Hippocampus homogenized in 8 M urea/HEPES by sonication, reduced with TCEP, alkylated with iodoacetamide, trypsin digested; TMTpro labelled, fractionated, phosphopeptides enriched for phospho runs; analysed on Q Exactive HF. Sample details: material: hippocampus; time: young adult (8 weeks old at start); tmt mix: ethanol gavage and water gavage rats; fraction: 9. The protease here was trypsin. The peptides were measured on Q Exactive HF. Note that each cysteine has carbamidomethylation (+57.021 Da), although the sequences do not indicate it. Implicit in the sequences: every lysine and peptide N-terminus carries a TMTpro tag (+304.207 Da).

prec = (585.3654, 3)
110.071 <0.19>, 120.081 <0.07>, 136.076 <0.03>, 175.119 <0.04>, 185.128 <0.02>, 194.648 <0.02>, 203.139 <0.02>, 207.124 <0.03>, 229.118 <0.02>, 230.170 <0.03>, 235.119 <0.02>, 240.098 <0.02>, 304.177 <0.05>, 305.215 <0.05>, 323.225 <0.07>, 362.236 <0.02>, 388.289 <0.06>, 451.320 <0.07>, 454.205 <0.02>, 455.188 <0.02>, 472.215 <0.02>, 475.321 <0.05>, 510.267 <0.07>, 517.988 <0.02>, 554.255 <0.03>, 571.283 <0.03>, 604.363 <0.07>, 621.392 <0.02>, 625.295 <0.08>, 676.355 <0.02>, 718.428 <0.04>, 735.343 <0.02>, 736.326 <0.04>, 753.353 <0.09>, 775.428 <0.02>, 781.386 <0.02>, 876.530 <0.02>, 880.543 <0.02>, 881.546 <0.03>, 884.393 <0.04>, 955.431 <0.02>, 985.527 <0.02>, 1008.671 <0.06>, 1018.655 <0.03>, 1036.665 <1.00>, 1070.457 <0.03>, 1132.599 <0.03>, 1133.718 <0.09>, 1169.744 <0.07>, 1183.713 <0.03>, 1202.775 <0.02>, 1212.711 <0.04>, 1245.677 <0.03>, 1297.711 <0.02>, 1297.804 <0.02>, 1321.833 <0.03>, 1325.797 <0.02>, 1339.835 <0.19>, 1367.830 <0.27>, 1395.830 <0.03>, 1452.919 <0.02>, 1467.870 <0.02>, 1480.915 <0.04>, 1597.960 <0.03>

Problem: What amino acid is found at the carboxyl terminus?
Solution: That is leucine or isoleucine (L/I).

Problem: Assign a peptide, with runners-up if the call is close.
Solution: GLEKPPHLAAL
ID confidence: very high

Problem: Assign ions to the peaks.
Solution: imm(H) = 110.07; y2-H2O = 185.13; y2 = 203.14; internal-PH-CO = 207.12; internal-PH = 235.12; tag ion = 305.22; b1 = 362.24; b2 = 475.32; b3 = 604.36; y7 = 718.43; a4 = 1008.67; b4-H2O = 1018.66; b4 = 1036.67; b5 = 1133.72; a7 = 1339.84; b7 = 1367.83; a8 = 1452.92; b8 = 1480.92

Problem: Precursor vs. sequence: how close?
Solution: Computed m/z 585.3655, giving -0.2 ppm error.

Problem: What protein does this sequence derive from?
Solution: N-acylneuraminate cytidylyltransferase (Cmas, P69060), residues 36 to 46.

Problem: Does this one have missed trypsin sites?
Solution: No site was missed.

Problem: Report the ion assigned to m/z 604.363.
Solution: The ion b3 accounts for m/z 604.363: the first 3 residues (GLE), charge 1+.